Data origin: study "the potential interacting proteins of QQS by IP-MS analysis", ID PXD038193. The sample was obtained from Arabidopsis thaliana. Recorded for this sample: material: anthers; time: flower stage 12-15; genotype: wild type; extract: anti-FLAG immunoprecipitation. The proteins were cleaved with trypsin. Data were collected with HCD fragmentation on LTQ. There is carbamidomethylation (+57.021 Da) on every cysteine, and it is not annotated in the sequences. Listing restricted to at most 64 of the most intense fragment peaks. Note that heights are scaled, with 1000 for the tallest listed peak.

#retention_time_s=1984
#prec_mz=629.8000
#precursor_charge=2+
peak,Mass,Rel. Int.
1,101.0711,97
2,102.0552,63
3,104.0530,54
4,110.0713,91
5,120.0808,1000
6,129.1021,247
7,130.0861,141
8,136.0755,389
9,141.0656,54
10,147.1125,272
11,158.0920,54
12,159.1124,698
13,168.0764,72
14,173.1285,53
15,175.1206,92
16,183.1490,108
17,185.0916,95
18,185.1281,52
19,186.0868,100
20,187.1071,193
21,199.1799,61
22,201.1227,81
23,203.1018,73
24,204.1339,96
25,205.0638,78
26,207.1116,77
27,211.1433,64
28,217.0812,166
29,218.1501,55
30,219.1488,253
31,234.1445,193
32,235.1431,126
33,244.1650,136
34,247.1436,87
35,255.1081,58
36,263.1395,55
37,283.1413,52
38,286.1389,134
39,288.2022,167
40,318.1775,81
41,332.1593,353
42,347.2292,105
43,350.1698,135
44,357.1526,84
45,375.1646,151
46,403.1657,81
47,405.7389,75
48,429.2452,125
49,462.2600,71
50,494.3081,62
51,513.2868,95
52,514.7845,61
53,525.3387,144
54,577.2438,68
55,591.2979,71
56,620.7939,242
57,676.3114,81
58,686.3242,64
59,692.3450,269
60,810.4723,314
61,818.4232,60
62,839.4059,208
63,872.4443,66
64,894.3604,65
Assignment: QGSFFTEDLSK 0.99
Chemical formula: C56H83N13O20
Monoisotopic mass: 1257.5877 Da
Error: -1.8 ppm
Intensity explained: 37%
Peak identities: imm F (120.08), y1 (147.11), y6 (692.35), y1-H2O (129.10), parent-H2O++ (620.79), y7 (839.41), y2 (234.14), y1-NH3 (130.09), y3 (347.23), b2 (186.09), a1 (101.07), b2-H2O (168.08), y4 (462.26), y5 (591.30), b8-H2O (894.36), imm E (102.06), b3-H2O (255.11), a2 (158.09)